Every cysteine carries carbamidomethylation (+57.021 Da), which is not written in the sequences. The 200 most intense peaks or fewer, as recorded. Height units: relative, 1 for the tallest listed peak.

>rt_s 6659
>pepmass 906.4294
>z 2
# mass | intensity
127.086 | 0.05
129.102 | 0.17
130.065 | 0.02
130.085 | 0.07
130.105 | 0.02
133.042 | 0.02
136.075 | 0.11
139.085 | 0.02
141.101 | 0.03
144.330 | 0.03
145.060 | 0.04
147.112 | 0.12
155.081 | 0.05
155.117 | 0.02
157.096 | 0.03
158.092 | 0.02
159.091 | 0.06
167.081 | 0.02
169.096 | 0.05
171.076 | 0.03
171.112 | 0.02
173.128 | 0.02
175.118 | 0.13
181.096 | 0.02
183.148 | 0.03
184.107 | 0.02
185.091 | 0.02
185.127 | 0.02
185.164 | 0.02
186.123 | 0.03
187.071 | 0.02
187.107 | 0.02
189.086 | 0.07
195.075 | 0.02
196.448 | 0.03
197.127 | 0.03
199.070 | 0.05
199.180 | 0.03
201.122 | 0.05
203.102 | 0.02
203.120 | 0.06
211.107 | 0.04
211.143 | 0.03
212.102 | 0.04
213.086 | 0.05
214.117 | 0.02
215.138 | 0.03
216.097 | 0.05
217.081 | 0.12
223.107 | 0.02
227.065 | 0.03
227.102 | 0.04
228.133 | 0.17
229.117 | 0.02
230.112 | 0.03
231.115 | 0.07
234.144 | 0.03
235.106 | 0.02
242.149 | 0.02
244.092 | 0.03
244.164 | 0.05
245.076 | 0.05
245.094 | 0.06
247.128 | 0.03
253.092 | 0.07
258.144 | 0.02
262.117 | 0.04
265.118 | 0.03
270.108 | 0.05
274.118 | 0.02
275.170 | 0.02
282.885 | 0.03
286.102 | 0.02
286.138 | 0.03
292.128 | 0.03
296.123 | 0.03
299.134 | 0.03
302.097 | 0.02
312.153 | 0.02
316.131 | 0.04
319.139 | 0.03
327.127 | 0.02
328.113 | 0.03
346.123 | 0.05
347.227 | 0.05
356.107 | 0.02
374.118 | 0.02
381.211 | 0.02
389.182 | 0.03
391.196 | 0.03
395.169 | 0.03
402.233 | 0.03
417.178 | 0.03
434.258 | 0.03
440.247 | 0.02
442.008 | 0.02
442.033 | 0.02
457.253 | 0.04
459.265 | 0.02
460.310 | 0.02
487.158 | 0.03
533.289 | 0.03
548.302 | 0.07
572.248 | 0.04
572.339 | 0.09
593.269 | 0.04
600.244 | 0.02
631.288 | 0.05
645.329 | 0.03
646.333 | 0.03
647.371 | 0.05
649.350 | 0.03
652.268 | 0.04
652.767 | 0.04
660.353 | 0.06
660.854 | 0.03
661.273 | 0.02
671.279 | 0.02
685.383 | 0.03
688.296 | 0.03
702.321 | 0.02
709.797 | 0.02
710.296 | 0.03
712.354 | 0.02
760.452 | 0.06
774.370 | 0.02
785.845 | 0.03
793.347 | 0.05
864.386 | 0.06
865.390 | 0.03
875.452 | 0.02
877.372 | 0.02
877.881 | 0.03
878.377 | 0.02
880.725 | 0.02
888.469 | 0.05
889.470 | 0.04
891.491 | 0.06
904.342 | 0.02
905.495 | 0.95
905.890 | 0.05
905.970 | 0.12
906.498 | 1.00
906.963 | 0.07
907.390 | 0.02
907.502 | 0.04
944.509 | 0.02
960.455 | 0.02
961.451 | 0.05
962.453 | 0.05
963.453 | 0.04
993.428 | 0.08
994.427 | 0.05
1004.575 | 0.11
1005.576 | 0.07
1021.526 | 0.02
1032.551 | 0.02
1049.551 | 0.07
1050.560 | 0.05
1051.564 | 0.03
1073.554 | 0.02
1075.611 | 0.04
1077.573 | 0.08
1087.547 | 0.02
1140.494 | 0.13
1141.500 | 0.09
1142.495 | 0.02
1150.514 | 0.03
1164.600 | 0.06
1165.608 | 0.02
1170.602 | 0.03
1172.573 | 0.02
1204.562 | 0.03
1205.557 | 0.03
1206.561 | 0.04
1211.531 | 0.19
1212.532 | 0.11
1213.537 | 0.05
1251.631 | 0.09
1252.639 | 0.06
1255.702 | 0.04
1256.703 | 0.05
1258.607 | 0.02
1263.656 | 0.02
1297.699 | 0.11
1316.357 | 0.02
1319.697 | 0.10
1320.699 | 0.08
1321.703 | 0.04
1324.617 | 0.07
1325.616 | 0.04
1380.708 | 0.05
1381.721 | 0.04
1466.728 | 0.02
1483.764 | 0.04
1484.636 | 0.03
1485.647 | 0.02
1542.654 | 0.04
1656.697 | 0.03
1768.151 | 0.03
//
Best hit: SEESQSSWMLVNSLSK (prob. 0.99)
Formula: C76H122N20O29S
Calculated mass: 1810.8407 Da
Intensity explained: 14%
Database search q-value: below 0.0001
From protein: Acetylserotonin O-methyltransferase-like (ASMTL, A0A671Y0B6)
Peak labels:
147.112	y1
234.144	y2
347.227	y3
434.258	y4
548.302	y5
647.371	y6
760.452	y7
891.491	y8
1077.573	y9
1164.600	y10
1251.631	y11
1466.728	y13
217.081	b2
346.123	b3
129.102	y1-H2O
130.085	y1-NH3
199.070	b2-H2O
328.113	b3-H2O
189.086	a2
159.091	immonium W
130.105	y1-H2O isotope
1165.608	y10 isotope
1252.639	y11 isotope
Probable co-eluting peptide: GPNGCIAFEAAESEAMR, charge 2, m/z 905.40; its peaks: b2 155.081, y1 175.118, y5 593.269, y7 793.347, y8 864.386, y9 993.428, y10 1140.494, y11 1211.531, y12 1324.617, y13 1484.636

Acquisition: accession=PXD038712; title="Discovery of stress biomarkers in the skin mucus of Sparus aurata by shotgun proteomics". The sample originates from Sparus aurata. Recorded for this sample: material: skin mucus; treatment: hypoxia. Enzymatic digestion was performed using trypsin. The mass spectrometer was Q Exactive.